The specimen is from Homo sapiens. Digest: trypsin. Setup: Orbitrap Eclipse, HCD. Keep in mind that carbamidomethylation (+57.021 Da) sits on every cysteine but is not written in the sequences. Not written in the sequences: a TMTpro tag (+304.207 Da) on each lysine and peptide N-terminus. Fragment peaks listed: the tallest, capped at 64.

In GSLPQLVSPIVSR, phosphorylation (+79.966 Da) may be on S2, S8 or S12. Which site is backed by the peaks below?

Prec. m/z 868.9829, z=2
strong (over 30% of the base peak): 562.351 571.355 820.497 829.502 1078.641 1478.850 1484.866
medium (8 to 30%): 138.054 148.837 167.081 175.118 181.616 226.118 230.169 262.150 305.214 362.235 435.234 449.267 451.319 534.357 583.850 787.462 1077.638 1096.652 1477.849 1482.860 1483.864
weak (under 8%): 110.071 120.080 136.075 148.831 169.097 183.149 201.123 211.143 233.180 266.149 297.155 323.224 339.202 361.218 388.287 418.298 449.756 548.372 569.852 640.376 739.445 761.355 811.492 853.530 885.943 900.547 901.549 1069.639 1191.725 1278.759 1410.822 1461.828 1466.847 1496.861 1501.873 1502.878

A modification at S8 accounts for y2 at 262.150, y3 at 361.218 and y5 at 571.355, whereas one at S12 does not. b2 at 449.267, b3 at 562.351 and b5 at 787.462: consistent with S8, not with S2. S8 bears the modification, and the peptide is GSLPQLVS[+79.9663]PIVSR.

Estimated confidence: 0.99
Peaks accounted for:
175.118,y1
262.150,y2
305.214,whole tag
339.202,int. LPQ
361.218,y3
362.235,b1
449.267,b2
534.357,a3
562.351,b3
571.355,y5
640.376,y6-H3PO4
739.445,y7-H3PO4
787.462,b5
900.547,b6
901.549,b6 M+1
1077.638,y10-H3PO4